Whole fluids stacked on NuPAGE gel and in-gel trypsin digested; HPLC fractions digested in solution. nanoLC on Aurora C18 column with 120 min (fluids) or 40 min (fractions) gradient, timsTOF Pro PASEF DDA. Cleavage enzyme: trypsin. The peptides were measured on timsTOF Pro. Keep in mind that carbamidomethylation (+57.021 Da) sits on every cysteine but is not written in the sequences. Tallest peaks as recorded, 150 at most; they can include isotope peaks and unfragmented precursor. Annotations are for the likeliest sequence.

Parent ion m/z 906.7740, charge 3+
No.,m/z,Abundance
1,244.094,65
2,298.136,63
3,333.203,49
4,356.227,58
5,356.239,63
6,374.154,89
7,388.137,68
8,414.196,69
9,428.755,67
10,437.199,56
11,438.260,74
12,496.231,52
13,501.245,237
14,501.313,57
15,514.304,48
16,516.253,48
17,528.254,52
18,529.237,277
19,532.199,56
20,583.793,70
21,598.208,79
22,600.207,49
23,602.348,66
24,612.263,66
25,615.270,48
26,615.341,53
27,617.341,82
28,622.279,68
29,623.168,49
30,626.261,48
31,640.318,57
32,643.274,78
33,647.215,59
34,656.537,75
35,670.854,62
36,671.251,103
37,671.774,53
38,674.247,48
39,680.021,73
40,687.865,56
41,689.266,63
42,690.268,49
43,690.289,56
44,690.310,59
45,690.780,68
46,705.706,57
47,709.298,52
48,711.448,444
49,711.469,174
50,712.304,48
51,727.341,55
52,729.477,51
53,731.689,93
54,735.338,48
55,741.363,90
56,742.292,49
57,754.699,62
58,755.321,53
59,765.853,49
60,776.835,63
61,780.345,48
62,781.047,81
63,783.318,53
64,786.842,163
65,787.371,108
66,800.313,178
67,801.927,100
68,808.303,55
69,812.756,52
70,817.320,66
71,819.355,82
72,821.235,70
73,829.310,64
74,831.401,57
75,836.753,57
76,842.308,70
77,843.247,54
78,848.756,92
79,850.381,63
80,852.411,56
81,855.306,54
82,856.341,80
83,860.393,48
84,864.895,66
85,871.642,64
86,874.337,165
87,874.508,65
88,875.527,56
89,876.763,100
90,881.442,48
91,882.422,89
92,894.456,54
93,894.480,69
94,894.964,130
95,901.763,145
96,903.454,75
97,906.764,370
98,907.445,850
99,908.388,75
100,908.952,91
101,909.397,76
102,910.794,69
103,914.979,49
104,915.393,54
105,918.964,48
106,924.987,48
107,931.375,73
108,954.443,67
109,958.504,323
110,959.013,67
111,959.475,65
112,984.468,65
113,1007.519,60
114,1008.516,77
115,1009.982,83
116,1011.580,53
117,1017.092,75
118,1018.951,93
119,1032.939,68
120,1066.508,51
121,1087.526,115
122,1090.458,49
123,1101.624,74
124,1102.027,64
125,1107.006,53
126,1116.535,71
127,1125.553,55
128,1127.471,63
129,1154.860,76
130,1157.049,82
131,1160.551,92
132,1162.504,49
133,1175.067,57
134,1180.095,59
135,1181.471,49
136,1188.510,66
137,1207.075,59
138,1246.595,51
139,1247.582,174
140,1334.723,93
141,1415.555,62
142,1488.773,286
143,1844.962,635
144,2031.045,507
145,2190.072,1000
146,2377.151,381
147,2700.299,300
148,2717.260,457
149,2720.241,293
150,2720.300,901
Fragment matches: 356.227: y6++; 428.755: y7-H2O++; 501.245: a5; 501.313: y4; 529.237: b5; 671.251: b6-H2O; 687.865: y12++; 689.266: b6; 690.268: b6 isotope; 711.448: y6; 856.341: b8-H2O; 874.337: b8; 874.508: y7; 894.480: y15++; 906.764: prec+++; 931.375: b9; 958.504: y17++; 959.013: y17++ isotope; 1101.624: y9; 1488.773: y13; 1844.962: y16; 2190.072: y19
Ranking: {"GGLDWCNAGWLNDGTVQYPITKPR": "strong, 90%"}
PTMs: only the fixed ones
Calculated mass: 2717.3020 Da
Precursor mass error: -0.7 ppm
Matched intensity: 28%
Bonds covered: 11 of 23
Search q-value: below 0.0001